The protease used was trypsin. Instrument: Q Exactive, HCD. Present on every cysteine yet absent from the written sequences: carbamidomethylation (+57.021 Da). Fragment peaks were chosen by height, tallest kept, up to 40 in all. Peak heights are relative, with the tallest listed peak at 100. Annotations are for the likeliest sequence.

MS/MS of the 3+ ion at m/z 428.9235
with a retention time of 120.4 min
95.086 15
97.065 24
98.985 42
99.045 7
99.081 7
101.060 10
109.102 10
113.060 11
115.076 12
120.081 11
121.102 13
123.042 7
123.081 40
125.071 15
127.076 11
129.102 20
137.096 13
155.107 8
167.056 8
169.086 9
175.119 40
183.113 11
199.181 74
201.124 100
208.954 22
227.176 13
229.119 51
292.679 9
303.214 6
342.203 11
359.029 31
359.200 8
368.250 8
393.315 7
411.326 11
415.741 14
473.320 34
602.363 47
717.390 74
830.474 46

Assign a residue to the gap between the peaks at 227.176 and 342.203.
A residue mass of 115.027, that of aspartate (D), matches the observed gap of 115.027.

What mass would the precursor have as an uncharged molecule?
With 1.00728 as the proton mass, (m/z − 1.00728) × 3 = 1283.749 Da.

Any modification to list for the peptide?
The answer is no.

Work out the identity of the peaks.
175.119 [y1]; 303.214 [y2]; 473.320 [y4]; 602.363 [y5]; 717.390 [y6]; 359.200 [y6 2+]; 830.474 [y7]; 415.741 [y7 2+]; 227.176 [b2]; 342.203 [b3]; 292.679 [y5-H2O 2+]; 199.181 [a2]; 201.124 [internal ID-CO]; 229.119 [internal ID]

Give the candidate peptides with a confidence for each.
LIDLLDEGLKR
Certainty: 0.99

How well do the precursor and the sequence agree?
The mass error is +2.9 ppm, as the calculated m/z is 428.9222.